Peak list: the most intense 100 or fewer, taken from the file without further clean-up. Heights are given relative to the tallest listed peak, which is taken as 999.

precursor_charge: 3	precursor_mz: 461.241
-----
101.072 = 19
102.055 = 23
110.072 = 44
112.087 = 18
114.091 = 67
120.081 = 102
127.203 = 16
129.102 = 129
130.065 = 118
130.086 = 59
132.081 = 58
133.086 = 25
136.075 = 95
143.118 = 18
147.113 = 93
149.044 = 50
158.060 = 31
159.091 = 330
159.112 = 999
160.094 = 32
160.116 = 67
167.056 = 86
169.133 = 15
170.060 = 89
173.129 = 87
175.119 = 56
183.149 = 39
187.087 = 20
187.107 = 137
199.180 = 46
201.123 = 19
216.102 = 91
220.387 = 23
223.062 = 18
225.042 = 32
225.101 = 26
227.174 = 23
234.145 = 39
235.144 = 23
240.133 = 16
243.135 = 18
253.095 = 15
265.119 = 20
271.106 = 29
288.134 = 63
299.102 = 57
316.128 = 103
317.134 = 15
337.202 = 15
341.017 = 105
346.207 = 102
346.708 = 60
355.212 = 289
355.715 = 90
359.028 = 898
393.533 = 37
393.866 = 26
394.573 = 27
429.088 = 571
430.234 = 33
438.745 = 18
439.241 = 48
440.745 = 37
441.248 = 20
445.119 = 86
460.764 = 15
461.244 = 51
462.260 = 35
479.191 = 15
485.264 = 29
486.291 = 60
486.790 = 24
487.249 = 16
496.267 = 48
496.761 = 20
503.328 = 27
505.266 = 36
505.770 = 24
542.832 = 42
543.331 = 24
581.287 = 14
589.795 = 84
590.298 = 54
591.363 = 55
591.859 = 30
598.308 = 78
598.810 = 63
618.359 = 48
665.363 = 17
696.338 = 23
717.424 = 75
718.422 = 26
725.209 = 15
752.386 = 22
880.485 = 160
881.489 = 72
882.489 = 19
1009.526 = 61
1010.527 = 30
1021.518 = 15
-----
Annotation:
- E immonium, 102.06
- R-NH3 immonium, 112.09
- y1-H2O, 129.10
- y1-NH3, 130.09
- Y immonium, 136.08
- y1, 147.11
- W immonium, 159.09
- a2, 159.11
- W immonium isotope, 160.09
- a2 isotope, 160.12
- b2, 187.11
- y2, 234.15
- y7 2+, 440.75
- y7 2+ isotope, 441.25
- prec 3+, 461.24
- WEY internal, 479.19
- y8-H2O 2+, 496.27
- y8-NH3 2+, 496.76
- y4, 503.33
- y8 2+, 505.27
- y8 2+ isotope, 505.77
- y9-NH3 2+, 589.80
- y9-NH3 2+ isotope, 590.30
- y9 2+, 598.31
- y9 2+ isotope, 598.81
- y5, 618.36
- y6, 717.42
- y6 isotope, 718.42
- y7, 880.49
- y7 isotope, 881.49
- y7 2nd isotope, 882.49
- y8, 1009.53
- y8 isotope, 1010.53
Peptide candidates:
- SVWEYVDRLSK, probability 99%
Elemental formula: C63H96N16O19
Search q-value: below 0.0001
From protein: Myotubularin-related protein 5 (SBF1, O95248)
Organism: Homo sapiens

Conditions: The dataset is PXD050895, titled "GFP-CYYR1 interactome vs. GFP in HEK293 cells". organism=Homo sapiens. Experimental condition: strain: HEK293; material: cell lysate; extract: GFP-Trap affinity pull-down. Digested with trypsin. How were the spectra acquired? On Q Exactive HF-X, using HCD.